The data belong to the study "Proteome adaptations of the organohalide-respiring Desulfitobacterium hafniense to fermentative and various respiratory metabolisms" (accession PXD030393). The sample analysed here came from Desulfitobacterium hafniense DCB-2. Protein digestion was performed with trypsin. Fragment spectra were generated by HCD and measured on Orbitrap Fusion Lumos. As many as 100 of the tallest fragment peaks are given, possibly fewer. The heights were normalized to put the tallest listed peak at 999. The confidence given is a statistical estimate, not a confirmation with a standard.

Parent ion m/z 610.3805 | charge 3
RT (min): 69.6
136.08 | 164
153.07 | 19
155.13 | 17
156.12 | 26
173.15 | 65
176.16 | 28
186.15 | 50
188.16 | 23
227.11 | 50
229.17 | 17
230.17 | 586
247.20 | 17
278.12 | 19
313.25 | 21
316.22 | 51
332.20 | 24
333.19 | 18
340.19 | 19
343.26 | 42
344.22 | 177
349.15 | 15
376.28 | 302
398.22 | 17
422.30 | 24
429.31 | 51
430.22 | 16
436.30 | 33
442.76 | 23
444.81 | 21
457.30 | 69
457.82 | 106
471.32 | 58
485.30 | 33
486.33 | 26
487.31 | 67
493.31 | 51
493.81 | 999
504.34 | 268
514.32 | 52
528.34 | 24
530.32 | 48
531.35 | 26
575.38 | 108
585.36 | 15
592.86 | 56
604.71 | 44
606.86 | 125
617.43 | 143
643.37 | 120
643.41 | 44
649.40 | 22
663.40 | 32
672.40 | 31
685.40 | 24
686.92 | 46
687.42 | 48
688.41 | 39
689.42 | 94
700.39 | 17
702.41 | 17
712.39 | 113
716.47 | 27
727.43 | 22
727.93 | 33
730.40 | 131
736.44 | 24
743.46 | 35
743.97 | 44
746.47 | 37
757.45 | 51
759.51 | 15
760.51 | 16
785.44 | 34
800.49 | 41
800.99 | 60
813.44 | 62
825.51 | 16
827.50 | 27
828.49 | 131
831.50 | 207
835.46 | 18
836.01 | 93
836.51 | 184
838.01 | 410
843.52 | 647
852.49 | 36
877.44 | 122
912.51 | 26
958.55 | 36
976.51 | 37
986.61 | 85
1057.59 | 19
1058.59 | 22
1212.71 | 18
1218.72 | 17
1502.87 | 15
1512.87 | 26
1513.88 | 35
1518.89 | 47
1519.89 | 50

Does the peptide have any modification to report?
Yes, the peptide is modified: a TMT 6/10/11-plex tag on the N-terminus, a TMT 6/10/11-plex tag on K4 and a TMT 6/10/11-plex tag on K10.

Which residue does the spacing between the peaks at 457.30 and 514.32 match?
Taking the difference yields 57.02, in agreement with glycine (G), residue mass 57.02.

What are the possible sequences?
- [TMT6plex]-NLGK[TMT6plex]DPEIQK[TMT6plex] | high

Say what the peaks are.
493.81 → b5++
843.52 → y5
230.17 → whole tag
376.28 → y1
504.34 → y2
344.22 → b1
617.43 → y3
606.86 → b7++
986.61 → b5
457.30 → b2
487.31 → y2-NH3
514.32 → b3
429.31 → a2
316.22 → a1
227.11 → int PE
687.42 → y8++ iso1
530.32 → int GK[TMT6plex]D
686.92 → y8++
604.71 → precursor-NH3+++
643.41 → int LGK[TMT6plex]D
743.97 → y9++ iso1
746.47 → y4
958.55 → y6
743.46 → y9++
436.30 → b4++
727.93 → b9++ iso1
485.30 → b5-NH3++
663.40 → b8++
486.33 → a3
727.43 → b9++
649.40 → y7-H2O++
340.19 → int PEI
1212.71 → b7
825.51 → y5-H2O
Probably mixed in: [TMT6plex]-LQGDSM[Oxidation]VYNAQK[TMT6plex] [z=3] - b2 471.32, b3 528.34, y3 575.38, b4 643.37, y4 689.42, b5 730.40, y5 852.49, b6 877.44, b7 976.51